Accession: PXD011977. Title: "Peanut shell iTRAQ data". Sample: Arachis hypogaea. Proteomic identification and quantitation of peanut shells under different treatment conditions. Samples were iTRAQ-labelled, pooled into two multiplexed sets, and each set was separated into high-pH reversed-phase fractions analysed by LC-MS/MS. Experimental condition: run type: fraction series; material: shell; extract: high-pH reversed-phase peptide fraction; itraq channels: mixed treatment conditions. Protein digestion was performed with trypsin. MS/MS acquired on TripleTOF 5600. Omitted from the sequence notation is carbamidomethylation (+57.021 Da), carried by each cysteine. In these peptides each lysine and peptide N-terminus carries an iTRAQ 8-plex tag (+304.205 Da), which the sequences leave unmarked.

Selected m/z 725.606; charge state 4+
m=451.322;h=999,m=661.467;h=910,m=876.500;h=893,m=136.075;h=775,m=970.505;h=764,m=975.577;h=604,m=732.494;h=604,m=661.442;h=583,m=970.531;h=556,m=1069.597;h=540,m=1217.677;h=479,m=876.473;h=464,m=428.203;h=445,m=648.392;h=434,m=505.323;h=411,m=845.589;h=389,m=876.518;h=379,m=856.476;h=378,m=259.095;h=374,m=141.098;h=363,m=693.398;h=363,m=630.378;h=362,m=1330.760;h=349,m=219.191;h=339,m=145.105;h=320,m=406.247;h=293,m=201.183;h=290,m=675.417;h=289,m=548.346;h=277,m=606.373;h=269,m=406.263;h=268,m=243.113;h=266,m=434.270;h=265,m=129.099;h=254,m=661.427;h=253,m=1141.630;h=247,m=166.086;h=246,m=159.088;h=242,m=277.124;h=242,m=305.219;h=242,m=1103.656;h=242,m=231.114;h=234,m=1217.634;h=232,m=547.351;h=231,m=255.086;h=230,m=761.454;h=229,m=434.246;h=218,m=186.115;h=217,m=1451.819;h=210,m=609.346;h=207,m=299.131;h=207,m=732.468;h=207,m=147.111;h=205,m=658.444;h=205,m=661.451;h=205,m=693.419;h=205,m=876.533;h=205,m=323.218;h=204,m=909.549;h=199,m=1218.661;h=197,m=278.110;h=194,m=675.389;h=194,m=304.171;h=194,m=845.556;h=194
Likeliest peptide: TVTSYNVAPSNWQFGQTFEGSQF
Estimated probability: 90%
Also possible: none found
Calculated mass: 2898.3767 Da; Bonds covered: 8 of 22; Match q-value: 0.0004; Source protein: Expansin (Ahy_B10g104132, A0A444X4S5); Protein positions: 231-253; Organism: Arachis hypogaea; Observed mass: 2898.395 Da
Peak assignments:
136.075  immonium Y
970.505  b6+
1069.597  b7+
505.323  b2+
856.476  b5+
606.373  b3+
406.263  b1+
166.086  y1+
693.419  b4+
675.389  b4-H2O+